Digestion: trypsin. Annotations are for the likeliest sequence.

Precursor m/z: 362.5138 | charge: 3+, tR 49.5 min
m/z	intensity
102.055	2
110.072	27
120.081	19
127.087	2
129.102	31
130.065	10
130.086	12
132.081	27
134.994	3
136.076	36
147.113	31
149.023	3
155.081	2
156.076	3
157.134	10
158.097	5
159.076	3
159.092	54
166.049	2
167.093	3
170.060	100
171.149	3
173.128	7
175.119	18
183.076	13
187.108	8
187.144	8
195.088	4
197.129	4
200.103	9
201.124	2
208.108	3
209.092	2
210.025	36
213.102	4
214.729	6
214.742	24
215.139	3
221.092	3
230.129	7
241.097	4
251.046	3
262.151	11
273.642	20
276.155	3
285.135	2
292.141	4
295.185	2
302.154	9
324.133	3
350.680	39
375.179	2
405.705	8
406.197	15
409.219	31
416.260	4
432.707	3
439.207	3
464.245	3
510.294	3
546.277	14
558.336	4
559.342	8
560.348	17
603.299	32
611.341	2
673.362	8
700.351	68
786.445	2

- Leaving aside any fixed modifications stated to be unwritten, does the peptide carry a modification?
  None.

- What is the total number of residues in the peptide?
  9 residues long.

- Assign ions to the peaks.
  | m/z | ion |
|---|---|
| 175.119 | y(1) +R |
| 262.151 | y(2) +S |
| 409.219 | y(3) +F |
| 546.277 | y(4) +H |
| 273.642 | y(4)^2+ |
| 603.299 | y(5) +G |
| 302.154 | y(5)^2+ |
| 700.351 | y(6) +P |
| 350.680 | y(6)^2+ |
| 405.705 | y(7)-H2O^2+ |
| 406.197 | y(7)-NH3^2+ |
| 230.129 | a(2) |
| 127.087 | int PG-CO |
| 155.081 | int PG |
| 167.093 | int GH-CO |
| 195.088 | int GH |
| 200.103 | int AQ |
| 285.135 | int HF |
| 292.141 | int PGH |
| 439.207 | int PGHF |
| 110.072 | H immonium |
| 120.081 | F immonium |
| 159.092 | W immonium |

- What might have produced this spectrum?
  WAQPGHFSR, 99%

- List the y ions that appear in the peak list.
  y1, y2, y3, y4, y5 and y6.

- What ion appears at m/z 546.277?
  m/z 546.277 is identified as y(4), representing the last 4 residues (HFSR), charge 1+.

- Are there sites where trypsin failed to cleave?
  Missed cleavages: none.

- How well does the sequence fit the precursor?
  The deviation from the calculated m/z of 362.5140 is -0.6 ppm.